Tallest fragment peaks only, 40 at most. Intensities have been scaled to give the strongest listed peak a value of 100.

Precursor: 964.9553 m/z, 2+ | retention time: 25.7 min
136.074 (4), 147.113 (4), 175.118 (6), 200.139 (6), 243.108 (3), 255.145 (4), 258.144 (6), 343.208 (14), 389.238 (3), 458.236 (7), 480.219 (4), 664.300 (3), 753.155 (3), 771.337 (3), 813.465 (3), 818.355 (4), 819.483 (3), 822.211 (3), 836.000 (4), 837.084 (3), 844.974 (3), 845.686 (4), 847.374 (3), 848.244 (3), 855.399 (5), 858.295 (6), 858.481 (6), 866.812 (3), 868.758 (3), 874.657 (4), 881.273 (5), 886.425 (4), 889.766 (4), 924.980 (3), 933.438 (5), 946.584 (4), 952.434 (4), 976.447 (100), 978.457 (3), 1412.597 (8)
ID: NIDHTTHNTTYNQIEK
Confidence: 90%
Chemical formula: C81H125N25O30
Calculated monoisotopic mass: 1927.9024 Da
Mass error: -3.3 ppm
Share of listed intensity explained: 14%
Bonds covered: 4 of 15
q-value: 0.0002
Source protein: Synaptotagmin, putative (A0A3Q0KHB1)
Location: 332-347
Precursor neutral mass: 1927.896 Da
Order taken from the database: N1-H4, T5-N12, I14-E15
Fragment matches:
136.074 4 imm. Y
147.113 4 y1
175.118 6 none
200.139 6 a2
243.108 3 none
255.145 4 none
258.144 6 y2-H2O
343.208 14 none
389.238 3 y3
458.236 7 none
480.219 4 b4
664.300 3 b6-H2O
753.155 3 none
771.337 3 none
813.465 3 none
818.355 4 none
819.483 3 none
822.211 3 none
836.000 4 none
837.084 3 none
844.974 3 none
845.686 4 none
847.374 3 none
848.244 3 none
855.399 5 none
858.295 6 none
858.481 6 none
866.812 3 none
868.758 3 none
874.657 4 none
881.273 5 none
886.425 4 none
889.766 4 none
924.980 3 none
933.438 5 none
946.584 4 none
952.434 4 none
976.447 100 none
978.457 3 none
1412.597 8 b12

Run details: The sample originates from Schistosoma mansoni. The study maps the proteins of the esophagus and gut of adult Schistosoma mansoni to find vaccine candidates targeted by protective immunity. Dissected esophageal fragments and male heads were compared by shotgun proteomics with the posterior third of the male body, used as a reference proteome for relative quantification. The sample: material: male posterior third (back end); time: adult, 45 days after mouse infection; sex: male. Proteolysis was carried out with trypsin.